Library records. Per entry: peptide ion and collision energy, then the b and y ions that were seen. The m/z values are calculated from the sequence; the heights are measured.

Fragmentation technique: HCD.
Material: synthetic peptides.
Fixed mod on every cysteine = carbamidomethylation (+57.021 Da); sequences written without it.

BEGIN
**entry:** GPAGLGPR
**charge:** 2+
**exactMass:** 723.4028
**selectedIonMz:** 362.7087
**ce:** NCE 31
{155.081, 627} "b2"
{175.119, 46} "y1"
{221.642, 8} "y4^2"
{226.119, 188} "b3"
{272.172, 46} "y2"
{283.140, 73} "b4"
{285.672, 5} "y6^2"
{329.193, 336} "y3"
{334.198, 324} "y7^2"
{396.224, 44} "b5"
{442.277, 175} "y4"
{453.246, 3} "b6"
{499.299, 711} "y5"
{570.336, 999} "y6"
{667.389, 8} "y7"
END

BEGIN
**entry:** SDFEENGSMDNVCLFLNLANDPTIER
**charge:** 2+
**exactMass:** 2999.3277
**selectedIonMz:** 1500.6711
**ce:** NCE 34
{175.119, 306} "y1"
{615.346, 999} "y5"
{730.373, 100} "y6"
{915.453, 112} "y8"
{1028.537, 150} "y9"
{1142.580, 241} "y10"
{1255.664, 105} "y11"
{1402.733, 99} "y12"
{1675.847, 101} "y14"
END

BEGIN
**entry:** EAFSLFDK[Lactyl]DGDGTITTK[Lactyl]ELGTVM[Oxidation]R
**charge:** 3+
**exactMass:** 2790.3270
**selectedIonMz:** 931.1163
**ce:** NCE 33
{175.119, 571} "y1"
{201.087, 225} "b2"
{322.154, 184} "y2"
{348.155, 125} "b3"
{421.223, 155} "y3"
{435.187, 83} "b4"
{511.271, 59} "y8^2"
{522.270, 245} "y4"
{548.271, 114} "b5"
{579.292, 999} "y5"
{692.376, 424} "y6"
{695.340, 83} "b6"
{821.419, 673} "y7"
{1010.483, 91} "b8"
{1021.535, 307} "y8"
{1122.582, 408} "y9"
{1125.510, 63} "b9"
{1182.531, 136} "b10"
{1223.630, 481} "y10"
{1297.558, 91} "b11"
END

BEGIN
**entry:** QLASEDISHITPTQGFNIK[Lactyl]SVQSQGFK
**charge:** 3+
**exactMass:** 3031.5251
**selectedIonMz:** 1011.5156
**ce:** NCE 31
{147.113, 618} "y1"
{240.134, 40} "y4^2"
{242.150, 482} "b2"
{294.181, 68} "y2"
{313.187, 188} "b3"
{351.203, 256} "y3"
{397.214, 38} "y7^2"
{479.261, 53} "y4"
{491.235, 8} "b9^2"
{529.262, 32} "b5"
{540.788, 106} "y9^2"
{566.293, 493} "y5"
{597.330, 30} "y10^2"
{598.301, 107} "b11^2"
{694.352, 488} "y6"
{761.381, 151} "b14^2"
{789.892, 58} "b15^2"
{793.420, 238} "y7"
{820.426, 200} "y14^2"
{844.405, 105} "b8"
{880.452, 999} "y8"
{919.476, 380} "y16^2"
{970.000, 47} "y17^2"
{976.989, 246} "b18^2"
{1026.542, 25} "y18^2"
{1077.047, 56} "b19^2"
{1080.568, 636} "y9"
{1094.548, 51} "b10"
{1138.587, 24} "y20^2"
{1193.652, 123} "y10"
{1195.595, 144} "b11"
{1292.648, 12} "b12"
{1307.695, 185} "y11"
{1360.680, 77} "y24^2"
{1396.198, 241} "y25^2"
{1452.740, 55} "y26^2"
{1454.764, 80} "y12"
{1511.785, 103} "y13"
{1639.844, 132} "y14"
END

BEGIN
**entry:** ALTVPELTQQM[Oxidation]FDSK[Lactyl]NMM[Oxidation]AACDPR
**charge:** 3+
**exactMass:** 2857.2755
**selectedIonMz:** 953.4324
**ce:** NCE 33
{175.119, 57} "y1"
{185.128, 10} "b2"
{272.172, 999} "y2"
{286.176, 13} "b3"
{387.199, 5} "y3"
{1236.549, 22} "b21^2"
{1237.526, 15} "y20^2"
END

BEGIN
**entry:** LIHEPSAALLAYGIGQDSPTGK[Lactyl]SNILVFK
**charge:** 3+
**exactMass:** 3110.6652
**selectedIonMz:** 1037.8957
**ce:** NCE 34
{147.113, 923} "y1"
{197.128, 268} "y3^2"
{227.175, 180} "b2"
{294.181, 999} "y2"
{364.234, 175} "b3"
{393.250, 467} "y3"
{466.764, 204} "b9^2"
{493.277, 416} "b4"
{506.334, 348} "y4"
{819.436, 468} "b8"
{932.520, 329} "b9"
{1045.604, 218} "b10"
{1275.731, 396} "y11"
END

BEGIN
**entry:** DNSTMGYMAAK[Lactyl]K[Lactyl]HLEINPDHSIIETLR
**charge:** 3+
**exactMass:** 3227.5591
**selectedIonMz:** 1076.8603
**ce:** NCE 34
{175.119, 605} "y1"
{230.077, 762} "b2"
{317.109, 315} "b3"
{389.251, 185} "y3"
{518.293, 296} "y4"
{647.841, 177} "y11^2"
{744.461, 254} "y6"
{831.493, 628} "y7"
{893.976, 213} "y15^2"
{968.552, 999} "y8"
{1165.129, 350} "y19^2"
{1180.632, 985} "y10"
{1230.649, 315} "y20^2"
{1294.675, 590} "y11"
{1407.759, 528} "y12"
{1536.802, 505} "y13"
{1649.886, 453} "y14"
END

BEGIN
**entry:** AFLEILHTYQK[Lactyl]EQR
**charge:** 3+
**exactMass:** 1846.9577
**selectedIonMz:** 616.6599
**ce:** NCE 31
{175.119, 525} "y1"
{219.113, 999} "b2"
{303.178, 149} "y2"
{332.197, 113} "b3"
{432.220, 249} "y3"
{462.233, 6} "y6^2"
{463.261, 31} "b8^2"
{574.324, 254} "b5"
{581.286, 359} "y8^2"
{632.336, 111} "y4"
{637.828, 127} "y9^2"
{687.408, 8} "b6"
{694.370, 165} "y10^2"
{758.891, 366} "y11^2"
{760.395, 96} "y5"
{815.433, 480} "y12^2"
{888.968, 53} "y13^2"
{923.458, 281} "y6"
{925.514, 26} "b8"
{1024.506, 487} "y7"
{1161.565, 274} "y8"
{1274.649, 172} "y9"
END

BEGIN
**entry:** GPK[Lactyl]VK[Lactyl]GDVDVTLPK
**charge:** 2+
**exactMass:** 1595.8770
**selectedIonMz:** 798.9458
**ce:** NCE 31
{147.113, 198} "y1"
{155.081, 114} "b2"
{244.166, 465} "y2"
{355.198, 999} "b3"
{357.250, 60} "y3"
{413.719, 10} "b7^2"
{454.266, 162} "b4"
{458.297, 79} "y4"
{557.366, 75} "y5"
{620.825, 34} "b11^2"
{654.382, 107} "b5"
{672.393, 62} "y6"
{677.367, 41} "b12^2"
{711.404, 11} "b6"
{721.909, 6} "y12^2"
{770.435, 50} "y13^2"
{771.461, 69} "y7"
{886.488, 50} "y8"
{925.499, 58} "b8"
{943.509, 213} "y9"
{1040.526, 48} "b9"
{1139.594, 8} "b10"
{1143.626, 279} "y10"
{1240.642, 6} "b11"
{1242.694, 180} "y11"
{1442.810, 21} "y12"
END

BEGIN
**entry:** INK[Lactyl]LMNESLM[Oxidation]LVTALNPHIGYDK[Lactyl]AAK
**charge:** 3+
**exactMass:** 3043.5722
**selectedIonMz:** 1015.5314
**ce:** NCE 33
{147.113, 49} "y1"
{218.150, 63} "y2"
{228.134, 116} "b2"
{289.187, 40} "y3"
{428.250, 999} "b3"
{489.303, 112} "y4"
{537.783, 59} "y9^2"
{541.334, 87} "b4"
{558.292, 20} "b9^2"
{586.309, 65} "y10^2"
{604.330, 51} "y5"
{643.330, 14} "y11^2"
{672.375, 44} "b5"
{699.872, 15} "y12^2"
{767.393, 42} "y6"
{785.915, 70} "y14^2"
{786.418, 75} "b6"
{824.415, 348} "y7"
{835.449, 23} "y15^2"
{915.460, 37} "b7"
{937.492, 153} "b16^2"
{937.499, 153} "y8"
{965.509, 22} "y17^2"
{1022.051, 16} "y18^2"
{1074.558, 159} "y9"
{1115.577, 17} "b9"
{1171.611, 611} "y10"
{1187.110, 29} "y21^2"
{1221.132, 26} "b21^2"
{1252.630, 82} "y22^2"
{1285.654, 205} "y11"
{1398.738, 157} "y12"
{1469.775, 126} "y13"
{1570.822, 304} "y14"
{1669.891, 88} "y15"
{1782.975, 51} "y16"
END

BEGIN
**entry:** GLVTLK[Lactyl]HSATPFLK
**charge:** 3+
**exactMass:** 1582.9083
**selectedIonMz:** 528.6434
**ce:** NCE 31
{147.113, 779} "y1"
{171.113, 756} "b2"
{204.136, 202} "y3^2"
{260.197, 227} "y2"
{270.181, 192} "b3"
{371.229, 60} "b4"
{450.751, 123} "y8^2"
{484.313, 25} "b5"
{504.318, 290} "y4"
{550.809, 385} "y9^2"
{589.332, 8} "b11^2"
{605.366, 112} "y5"
{607.351, 379} "y10^2"
{657.874, 999} "y11^2"
{662.867, 31} "b12^2"
{676.403, 159} "y6"
{707.409, 554} "y12^2"
{763.435, 333} "y7"
{900.494, 653} "y8"
{908.520, 14} "b8"
{1100.610, 187} "y9"
END

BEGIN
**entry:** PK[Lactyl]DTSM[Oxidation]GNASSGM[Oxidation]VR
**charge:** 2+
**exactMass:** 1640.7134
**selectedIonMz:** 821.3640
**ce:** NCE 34
{175.119, 204} "y1"
{298.176, 999} "b2"
{413.203, 657} "b3"
{652.308, 358} "y6"
END

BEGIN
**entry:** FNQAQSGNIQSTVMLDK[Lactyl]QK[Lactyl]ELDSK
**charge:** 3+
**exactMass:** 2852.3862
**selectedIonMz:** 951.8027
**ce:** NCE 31
{147.113, 360} "y1"
{234.145, 999} "y2"
{262.119, 284} "b2"
{349.172, 686} "y3"
{390.177, 355} "b3"
{460.240, 74} "y7^2"
{461.214, 400} "b4"
{462.256, 490} "y4"
{560.298, 155} "y8^2"
{589.273, 469} "b5"
{591.298, 481} "y5"
{617.812, 15} "y9^2"
{674.354, 74} "y10^2"
{676.305, 185} "b6"
{733.326, 13} "b7"
{739.874, 113} "y11^2"
{789.408, 22} "y12^2"
{791.415, 845} "y6"
{847.369, 307} "b8"
{919.473, 439} "y7"
{947.477, 37} "y15^2"
{960.453, 258} "b9"
{1088.512, 133} "b10"
{1089.552, 27} "y18^2"
{1119.589, 270} "y8"
{1175.544, 33} "b11"
{1197.097, 52} "y20^2"
{1234.616, 855} "y9"
{1276.592, 10} "b12"
{1310.632, 4} "b22^2"
{1347.700, 517} "y10"
{1375.660, 28} "b13"
{1478.741, 438} "y11"
{1506.701, 15} "b14"
{1577.809, 124} "y12"
{1619.785, 15} "b15"
{1678.857, 32} "y13"
{1765.889, 56} "y14"
{1893.947, 5} "y15"
END

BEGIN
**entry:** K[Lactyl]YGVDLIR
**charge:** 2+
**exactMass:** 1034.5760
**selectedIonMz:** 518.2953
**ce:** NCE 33
{175.119, 94} "y1"
{288.203, 23} "y2"
{364.187, 53} "b2"
{401.287, 141} "y3"
{418.237, 2} "y7^2"
{421.208, 72} "b3"
{516.314, 100} "y4"
{520.277, 9} "b4"
{615.382, 60} "y5"
{635.304, 4} "b5"
{672.404, 999} "y6"
{748.388, 3} "b6"
{835.467, 476} "y7"
END